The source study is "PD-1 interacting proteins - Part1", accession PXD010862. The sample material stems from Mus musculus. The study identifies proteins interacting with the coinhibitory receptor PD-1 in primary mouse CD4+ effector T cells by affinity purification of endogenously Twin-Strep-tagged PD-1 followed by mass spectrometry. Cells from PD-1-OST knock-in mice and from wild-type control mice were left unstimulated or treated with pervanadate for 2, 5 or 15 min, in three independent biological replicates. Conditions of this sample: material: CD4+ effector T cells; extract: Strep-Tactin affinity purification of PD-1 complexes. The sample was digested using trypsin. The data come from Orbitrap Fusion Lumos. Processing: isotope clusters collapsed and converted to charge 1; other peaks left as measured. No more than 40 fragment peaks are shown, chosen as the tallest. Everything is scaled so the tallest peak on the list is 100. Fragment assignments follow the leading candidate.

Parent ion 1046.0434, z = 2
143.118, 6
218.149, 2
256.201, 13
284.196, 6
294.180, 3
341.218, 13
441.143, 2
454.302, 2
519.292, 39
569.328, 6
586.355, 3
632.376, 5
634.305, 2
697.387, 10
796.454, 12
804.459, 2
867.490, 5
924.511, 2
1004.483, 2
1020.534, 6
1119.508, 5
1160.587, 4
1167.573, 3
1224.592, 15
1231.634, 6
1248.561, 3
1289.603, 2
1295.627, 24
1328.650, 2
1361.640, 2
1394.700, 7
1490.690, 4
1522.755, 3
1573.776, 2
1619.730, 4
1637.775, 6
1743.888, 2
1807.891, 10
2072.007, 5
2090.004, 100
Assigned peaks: 294.18 (y(2)), 519.29 (y(5)), 632.38 (y(6)), 804.46 (y(8)), 1020.53 (y(10)), 1167.57 (y(11)), 1224.59 (y(12)), 1295.63 (y(13)), 1394.70 (y(14)), 1522.76 (y(15)), 1637.78 (y(16)), 1807.89 (y(18)), 284.20 (b(2)), 341.22 (b(3)), 454.30 (b(4)), 569.33 (b(5)), 697.39 (b(6)), 796.45 (b(7)), 867.49 (b(8)), 924.51 (b(9)), 1160.59 (y(12)-CH4SO), 1231.63 (y(13)-CH4SO), 1573.78 (y(16)-CH4SO), 1743.89 (y(18)-CH4SO), 143.12 (a(1)), 256.20 (a(2))
Suggested sequence: (+57.02)-IIGLDQVAGM(+15.99)SETALPGAFK
Confidence in the match: 0.70
Also possible: another sequence or form, 0.30